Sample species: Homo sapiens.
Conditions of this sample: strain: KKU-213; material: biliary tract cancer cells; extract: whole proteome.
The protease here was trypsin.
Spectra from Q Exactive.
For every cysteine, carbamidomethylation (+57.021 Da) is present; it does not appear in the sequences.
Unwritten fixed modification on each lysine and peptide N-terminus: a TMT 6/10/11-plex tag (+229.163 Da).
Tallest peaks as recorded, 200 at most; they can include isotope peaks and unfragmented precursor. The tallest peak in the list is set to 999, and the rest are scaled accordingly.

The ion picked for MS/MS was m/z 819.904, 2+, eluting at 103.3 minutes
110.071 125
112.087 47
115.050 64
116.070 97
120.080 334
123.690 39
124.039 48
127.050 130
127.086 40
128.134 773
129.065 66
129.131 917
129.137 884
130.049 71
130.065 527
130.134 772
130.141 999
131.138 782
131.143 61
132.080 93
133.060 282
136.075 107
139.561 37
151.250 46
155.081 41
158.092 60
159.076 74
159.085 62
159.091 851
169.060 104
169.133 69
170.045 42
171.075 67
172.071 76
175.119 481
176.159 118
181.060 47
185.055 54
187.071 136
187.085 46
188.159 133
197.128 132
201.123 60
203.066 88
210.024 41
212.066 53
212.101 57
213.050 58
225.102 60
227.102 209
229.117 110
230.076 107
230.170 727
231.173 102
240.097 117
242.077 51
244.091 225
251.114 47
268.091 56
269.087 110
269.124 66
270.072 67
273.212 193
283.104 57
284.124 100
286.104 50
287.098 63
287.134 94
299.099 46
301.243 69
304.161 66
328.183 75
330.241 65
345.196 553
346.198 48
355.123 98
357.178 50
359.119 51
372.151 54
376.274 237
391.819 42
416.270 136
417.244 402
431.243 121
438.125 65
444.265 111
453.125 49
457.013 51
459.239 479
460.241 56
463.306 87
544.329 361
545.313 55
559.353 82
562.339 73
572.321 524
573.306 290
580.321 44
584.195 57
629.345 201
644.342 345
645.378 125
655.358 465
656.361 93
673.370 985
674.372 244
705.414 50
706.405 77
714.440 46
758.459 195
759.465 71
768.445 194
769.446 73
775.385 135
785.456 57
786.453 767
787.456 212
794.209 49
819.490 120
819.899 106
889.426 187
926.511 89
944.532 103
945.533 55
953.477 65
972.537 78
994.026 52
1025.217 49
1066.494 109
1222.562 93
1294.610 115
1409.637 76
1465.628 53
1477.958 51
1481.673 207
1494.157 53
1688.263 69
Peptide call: N[Deamidated]VEAMNFADIER
Estimated confidence: confident
PTMs: deamidation on N1; Elemental formula: C67[13C]4H112N17[15N]O24S; Theoretical neutral mass: 1637.7922 Da; Share of listed intensity explained: 42%; Cleavages seen: 9 of 11; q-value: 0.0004; Protein: Dihydrolipoyllysine-residue succinyltransferase component of 2-oxoglutarate dehydrogenase complex, mitochondrial (DLST, P36957); Taxon: Homo sapiens
Assigned peaks:
130.141  tag reporter
129.131  tag reporter
129.137  tag reporter
131.138  tag reporter
128.134  tag reporter
130.134  tag reporter
230.170  tag ion
345.196  b1
175.119  y1
417.244  y3
644.342  b4
120.080  F immonium
573.306  b3
889.426  b6
416.270  a2
775.385  b5
1294.610  y11
444.265  b2
1066.494  y9
819.899  p 2+
231.173  tag ion M+1
287.134  y2-NH3
1222.562  b9
304.161  y2
131.143  tag reporter
158.092  y1-NH3
545.313  a3
346.198  b1 M+1
112.087  R-NH3 immonium